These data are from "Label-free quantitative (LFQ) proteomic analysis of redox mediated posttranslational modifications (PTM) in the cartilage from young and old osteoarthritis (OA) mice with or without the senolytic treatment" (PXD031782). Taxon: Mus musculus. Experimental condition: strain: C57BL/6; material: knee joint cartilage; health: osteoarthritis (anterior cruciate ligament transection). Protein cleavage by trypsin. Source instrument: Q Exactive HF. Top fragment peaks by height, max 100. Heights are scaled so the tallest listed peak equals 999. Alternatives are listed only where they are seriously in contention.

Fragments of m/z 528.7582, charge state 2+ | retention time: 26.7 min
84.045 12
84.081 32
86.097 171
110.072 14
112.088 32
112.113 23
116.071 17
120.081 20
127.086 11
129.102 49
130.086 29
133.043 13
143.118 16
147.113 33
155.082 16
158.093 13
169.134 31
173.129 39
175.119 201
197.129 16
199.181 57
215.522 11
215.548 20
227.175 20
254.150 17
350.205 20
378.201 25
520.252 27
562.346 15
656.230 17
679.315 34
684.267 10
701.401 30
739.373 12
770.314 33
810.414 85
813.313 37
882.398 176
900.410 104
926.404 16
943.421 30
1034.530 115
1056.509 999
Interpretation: LLEFQNDR and a sodium ion in place of a proton (+21.982 Da), position not fixed by the fragments
Estimated confidence: very likely
Measured neutral mass: 1055.502 Da
Identified fragments:
m/z 175.119: y1
m/z 679.315: y5
m/z 943.421: y7
m/z 227.175: b2
m/z 378.201: b3
m/z 882.398: b7
m/z 158.093: y1-NH3
m/z 813.313: y6-NH3
m/z 926.404: y7-NH3
m/z 199.181: a2
m/z 350.205: a3
m/z 1056.509: prec
m/z 84.045: immonium Q-NH3
m/z 86.097: immonium L/I
m/z 112.088: immonium R-NH3
m/z 120.081: immonium F